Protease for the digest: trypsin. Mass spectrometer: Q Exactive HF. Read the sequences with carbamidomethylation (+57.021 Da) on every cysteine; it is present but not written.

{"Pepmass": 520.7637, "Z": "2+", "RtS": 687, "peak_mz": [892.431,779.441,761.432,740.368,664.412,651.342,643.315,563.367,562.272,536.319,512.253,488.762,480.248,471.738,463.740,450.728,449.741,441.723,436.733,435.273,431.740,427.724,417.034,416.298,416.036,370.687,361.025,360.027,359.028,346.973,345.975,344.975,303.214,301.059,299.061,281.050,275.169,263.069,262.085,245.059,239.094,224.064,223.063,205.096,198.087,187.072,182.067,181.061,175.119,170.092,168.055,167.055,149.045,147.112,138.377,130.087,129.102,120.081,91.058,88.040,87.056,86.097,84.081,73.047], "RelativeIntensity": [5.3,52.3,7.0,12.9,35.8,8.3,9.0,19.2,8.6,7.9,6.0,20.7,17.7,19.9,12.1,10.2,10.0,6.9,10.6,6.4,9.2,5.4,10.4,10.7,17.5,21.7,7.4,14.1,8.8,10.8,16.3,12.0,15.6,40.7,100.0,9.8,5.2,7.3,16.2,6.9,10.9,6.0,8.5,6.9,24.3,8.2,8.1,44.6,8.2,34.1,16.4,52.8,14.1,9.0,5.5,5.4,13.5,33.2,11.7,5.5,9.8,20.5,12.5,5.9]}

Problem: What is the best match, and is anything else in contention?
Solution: NM[+15.9949]DTFIRK [99%]

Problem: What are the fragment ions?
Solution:
immonium K-NH3: 84.081
immonium L/I: 86.097
a1: 87.056
immonium D: 88.040
immonium F: 120.081
y1-H2O: 129.102
y1-NH3: 130.087
y1: 147.112
b2-CH4SO: 198.087
b2-NH3: 245.059
b2: 262.085
y2: 303.214
y3: 416.298
y7-CH4SO²⁺: 431.740
y7²⁺: 463.740
prec-CH4SO²⁺: 488.762
prec-NH3²⁺: 512.253
y4: 563.367
y5: 664.412
y6-H2O: 761.432
y6: 779.441

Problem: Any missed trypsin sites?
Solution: 1 found, after R7.

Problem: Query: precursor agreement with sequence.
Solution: The calculated m/z equals 520.7633; accordingly, the error equals +0.8 ppm.